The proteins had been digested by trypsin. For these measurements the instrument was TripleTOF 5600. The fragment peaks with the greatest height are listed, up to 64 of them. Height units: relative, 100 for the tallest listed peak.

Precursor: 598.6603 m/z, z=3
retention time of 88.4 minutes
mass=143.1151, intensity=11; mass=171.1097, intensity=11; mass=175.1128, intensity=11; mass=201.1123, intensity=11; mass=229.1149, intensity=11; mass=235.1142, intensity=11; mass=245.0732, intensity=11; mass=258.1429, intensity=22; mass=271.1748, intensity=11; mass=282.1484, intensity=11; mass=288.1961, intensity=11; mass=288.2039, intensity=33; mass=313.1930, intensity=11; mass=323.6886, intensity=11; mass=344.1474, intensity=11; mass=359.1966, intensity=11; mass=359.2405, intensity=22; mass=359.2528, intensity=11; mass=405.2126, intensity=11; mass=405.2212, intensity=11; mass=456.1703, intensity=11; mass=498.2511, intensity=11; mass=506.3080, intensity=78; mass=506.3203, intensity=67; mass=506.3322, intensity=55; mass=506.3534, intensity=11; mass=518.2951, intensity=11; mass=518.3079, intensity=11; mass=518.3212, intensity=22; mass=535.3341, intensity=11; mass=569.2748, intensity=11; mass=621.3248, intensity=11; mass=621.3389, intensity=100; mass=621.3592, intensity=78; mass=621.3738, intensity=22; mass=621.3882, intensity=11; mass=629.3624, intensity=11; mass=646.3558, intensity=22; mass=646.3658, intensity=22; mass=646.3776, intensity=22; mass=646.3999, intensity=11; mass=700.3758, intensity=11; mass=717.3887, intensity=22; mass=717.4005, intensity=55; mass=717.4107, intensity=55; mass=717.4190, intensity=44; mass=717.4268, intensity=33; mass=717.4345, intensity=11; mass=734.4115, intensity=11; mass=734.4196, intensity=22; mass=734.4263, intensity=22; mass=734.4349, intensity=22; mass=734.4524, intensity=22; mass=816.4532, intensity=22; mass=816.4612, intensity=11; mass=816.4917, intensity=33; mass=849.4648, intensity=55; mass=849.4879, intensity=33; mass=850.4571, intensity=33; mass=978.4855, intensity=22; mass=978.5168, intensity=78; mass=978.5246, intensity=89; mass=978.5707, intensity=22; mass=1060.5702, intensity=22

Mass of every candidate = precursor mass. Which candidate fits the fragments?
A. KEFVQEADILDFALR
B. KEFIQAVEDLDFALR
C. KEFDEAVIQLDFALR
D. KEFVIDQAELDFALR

B
b and y ion matches: 7 for A, 13 for B, 7 for C and 7 for D.

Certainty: 99%
Ion assignments: y2 +LR = 288.2039, y3 +A = 359.2405, y4 +F = 506.3080, y5 +D = 621.3389, y6 +L = 734.4196, y8 +ED = 978.4855, b2 +KE = 258.1429, b3 +F = 405.2126, b4 +I = 518.2951, b5 +Q = 646.3558, b6 +A = 717.3887, b6^2+ = 359.1966, b7 +V = 816.4612, y2-NH3 = 271.1748, b6-NH3 = 700.3758, VED internal = 344.1474